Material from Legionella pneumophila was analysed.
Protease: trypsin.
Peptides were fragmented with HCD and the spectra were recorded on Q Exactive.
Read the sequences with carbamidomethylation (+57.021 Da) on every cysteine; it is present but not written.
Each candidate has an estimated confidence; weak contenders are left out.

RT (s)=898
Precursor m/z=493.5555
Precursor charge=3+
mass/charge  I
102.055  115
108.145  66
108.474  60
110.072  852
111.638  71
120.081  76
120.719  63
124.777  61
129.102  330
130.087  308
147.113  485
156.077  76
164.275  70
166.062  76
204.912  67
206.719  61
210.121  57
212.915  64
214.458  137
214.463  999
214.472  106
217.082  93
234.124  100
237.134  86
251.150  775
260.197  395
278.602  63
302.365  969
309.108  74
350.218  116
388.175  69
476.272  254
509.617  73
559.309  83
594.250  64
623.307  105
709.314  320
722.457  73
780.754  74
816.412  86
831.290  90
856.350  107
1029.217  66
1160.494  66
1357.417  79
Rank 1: LHVDEDM(ox)M(ox)SEIK
ID confidence: 0.99
Mods: oxidation on M7 and oxidation on M8 | Calculated monoisotopic mass: 1477.6429 Da | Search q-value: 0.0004 | From protein: Signal recognition particle protein (ffh, A0AAP3HFS4) | Species: Legionella pneumophila | Precursor neutral mass: 1477.645 Da
Assigned peaks:
147.11,y1+
260.20,y2+
476.27,y4+
623.31,y5+
251.15,b2+
350.22,b3+
709.31,b6+
856.35,b7+
129.10,y1-H2O+
130.09,y1-NH3+
559.31,y5-CH4SO+
217.08,int(SE)
237.13,int(HV)
102.06,immonium E
110.07,immonium H